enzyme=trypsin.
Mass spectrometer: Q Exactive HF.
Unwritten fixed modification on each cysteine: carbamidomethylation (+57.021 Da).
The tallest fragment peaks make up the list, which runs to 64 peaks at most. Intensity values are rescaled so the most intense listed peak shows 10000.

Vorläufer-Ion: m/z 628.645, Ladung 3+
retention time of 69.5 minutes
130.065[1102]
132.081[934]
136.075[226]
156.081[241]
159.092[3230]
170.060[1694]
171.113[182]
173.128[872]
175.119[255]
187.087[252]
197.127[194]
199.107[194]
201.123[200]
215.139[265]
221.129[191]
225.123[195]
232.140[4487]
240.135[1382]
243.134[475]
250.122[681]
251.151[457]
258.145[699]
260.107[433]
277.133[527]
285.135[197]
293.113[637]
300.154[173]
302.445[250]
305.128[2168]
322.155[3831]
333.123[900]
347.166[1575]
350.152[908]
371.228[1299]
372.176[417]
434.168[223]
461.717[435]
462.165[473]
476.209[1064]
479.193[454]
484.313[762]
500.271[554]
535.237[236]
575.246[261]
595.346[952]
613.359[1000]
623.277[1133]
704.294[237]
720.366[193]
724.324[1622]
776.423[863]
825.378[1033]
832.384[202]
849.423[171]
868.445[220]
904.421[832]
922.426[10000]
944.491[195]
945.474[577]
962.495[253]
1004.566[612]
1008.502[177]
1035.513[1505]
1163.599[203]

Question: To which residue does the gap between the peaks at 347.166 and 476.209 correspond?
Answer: That is a gap of 129.043, so it matches glutamate (E) (residue mass 129.043).

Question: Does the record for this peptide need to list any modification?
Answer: Yes (deamidation on N13).

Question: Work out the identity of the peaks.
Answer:
mz,ion
175.119,y1 +R
232.140,y2 +G
347.166,y3 +N(deam)
476.209,y4 +E
623.277,y5 +F
724.324,y6 +T
825.378,y7 +T
922.426,y8 +P
461.717,y8²⁺
1035.513,y9 +I
1163.599,y10 +K
350.152,b2 +WY
479.193,b3 +E
849.423,b6 +IEK
962.495,b7 +I
904.421,y8-H2O
832.384,b6-NH3
944.491,b7-H2O
945.474,b7-NH3
322.155,a2
171.113,internal-PT-CO
199.107,internal-PT
215.139,internal-EI-CO
225.123,internal-EI-H2O
240.135,internal-EK-H2O
243.134,internal-EI
258.145,internal-EK
293.113,internal-YE
300.154,internal-PTT
371.228,internal-IEK
372.176,internal-EIE
484.313,internal-IEKI
500.271,internal-EIEK
535.237,internal-YEIE
136.075,immonium Y
159.092,immonium W

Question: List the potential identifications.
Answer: WYEIEKIPTTFEN(deam)GR
Conf.: high

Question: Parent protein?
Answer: Apolipoprotein D (APOD, P05090), residues 46 to 60.

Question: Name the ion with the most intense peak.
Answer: The annotation at m/z 922.426 is y8, which stands for the last 8 residues (PTTFENGR), charge 1+.